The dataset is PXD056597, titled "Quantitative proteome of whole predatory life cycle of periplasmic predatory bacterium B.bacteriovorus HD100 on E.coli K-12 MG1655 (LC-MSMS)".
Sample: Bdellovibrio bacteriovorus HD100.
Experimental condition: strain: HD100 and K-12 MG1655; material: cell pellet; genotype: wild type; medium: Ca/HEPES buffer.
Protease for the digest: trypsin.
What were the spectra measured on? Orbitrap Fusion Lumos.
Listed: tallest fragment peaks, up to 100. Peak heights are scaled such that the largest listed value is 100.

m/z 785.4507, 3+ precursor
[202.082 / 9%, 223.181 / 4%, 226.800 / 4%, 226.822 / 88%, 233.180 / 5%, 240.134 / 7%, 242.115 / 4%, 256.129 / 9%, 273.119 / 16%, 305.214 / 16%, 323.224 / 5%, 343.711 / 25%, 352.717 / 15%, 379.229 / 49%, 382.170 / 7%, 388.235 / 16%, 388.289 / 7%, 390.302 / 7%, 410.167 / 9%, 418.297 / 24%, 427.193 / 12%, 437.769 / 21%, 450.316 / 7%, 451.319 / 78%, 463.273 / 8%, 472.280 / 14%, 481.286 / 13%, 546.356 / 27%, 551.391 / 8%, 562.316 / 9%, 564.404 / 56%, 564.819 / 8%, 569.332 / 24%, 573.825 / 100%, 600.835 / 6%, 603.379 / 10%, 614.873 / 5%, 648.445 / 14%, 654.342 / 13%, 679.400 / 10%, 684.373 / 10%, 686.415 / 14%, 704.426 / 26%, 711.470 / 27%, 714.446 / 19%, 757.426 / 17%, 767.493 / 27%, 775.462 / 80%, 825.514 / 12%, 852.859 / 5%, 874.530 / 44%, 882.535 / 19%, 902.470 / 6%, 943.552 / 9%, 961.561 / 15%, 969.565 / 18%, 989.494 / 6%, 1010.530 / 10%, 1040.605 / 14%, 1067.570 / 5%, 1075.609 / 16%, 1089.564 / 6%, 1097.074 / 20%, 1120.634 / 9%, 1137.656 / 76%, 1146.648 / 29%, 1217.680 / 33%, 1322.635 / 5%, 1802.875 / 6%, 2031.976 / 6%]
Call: [TMTpro]-LQGTAVSNAAPASGNFLK[TMTpro] (0.99)
Chemical formula: C92[13C]14H174N24[15N]4O31
Precursor mass error: +2.2 ppm
Protein's organism: Bdellovibrio bacteriovorus
Observed mass: 2353.330 Da
Assigned peaks: {"b5": 775.462, "y1": 451.319, "y8": 1137.656, "y2": 564.404, "b6": 874.530, "b10": 1217.680, "b9": 1146.648, "b2": 546.356, "y3": 711.470, "b4": 704.426, "b1": 418.297, "y8++": 569.332, "y5": 882.535, "y6": 969.565, "b8": 1075.609, "internal SNA": 273.119, "cleaved tag": 305.214, "b7": 961.561, "y7": 1040.605, "b4-H2O": 686.415, "y4": 825.514, "internal PASGN": 427.193, "b3": 603.379, "b7-H2O": 943.552, "internal PAS": 256.129, "y8-NH3": 1120.634, "internal SN": 202.082, "internal AAP": 240.134, "a1": 390.302}